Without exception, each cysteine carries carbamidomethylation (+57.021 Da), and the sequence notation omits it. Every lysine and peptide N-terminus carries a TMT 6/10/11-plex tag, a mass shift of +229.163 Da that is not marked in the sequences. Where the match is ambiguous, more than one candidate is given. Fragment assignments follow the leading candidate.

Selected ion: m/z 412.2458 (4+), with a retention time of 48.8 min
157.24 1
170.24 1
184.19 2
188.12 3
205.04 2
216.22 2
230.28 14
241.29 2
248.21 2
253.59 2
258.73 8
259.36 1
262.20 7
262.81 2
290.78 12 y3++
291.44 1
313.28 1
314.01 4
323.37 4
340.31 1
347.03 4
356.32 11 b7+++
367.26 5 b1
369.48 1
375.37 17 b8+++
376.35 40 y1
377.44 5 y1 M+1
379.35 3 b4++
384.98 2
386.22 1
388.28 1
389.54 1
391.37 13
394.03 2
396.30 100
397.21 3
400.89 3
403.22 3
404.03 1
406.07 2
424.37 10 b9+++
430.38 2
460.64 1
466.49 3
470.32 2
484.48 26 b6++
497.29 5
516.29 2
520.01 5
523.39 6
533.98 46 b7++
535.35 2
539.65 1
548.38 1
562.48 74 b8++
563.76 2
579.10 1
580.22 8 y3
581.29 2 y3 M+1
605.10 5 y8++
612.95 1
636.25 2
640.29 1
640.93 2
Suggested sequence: HAYRPLVGM[Oxidation]K
Confidence in the match: confident
Other candidates: none
Mods: oxidation on M9 | Formula: C69[13C]8H126N18[15N]2O17S | Explained intensity: 52% | Bonds covered: 7 of 9 | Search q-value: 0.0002 | Organism: Paratrimastix pyriformis | Order not shown by the fragments: Y3-R4, P5-L6

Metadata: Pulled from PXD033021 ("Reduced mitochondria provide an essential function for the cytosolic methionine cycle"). Sample origin: Paratrimastix pyriformis. Conditions of this sample: material: cells; tmt channels: differential centrifugation subcellular fractions (LOPIT). Protein cleavage by trypsin. Measured on Orbitrap Fusion (CID). Fragment m/z values are accurate only to about 0.5.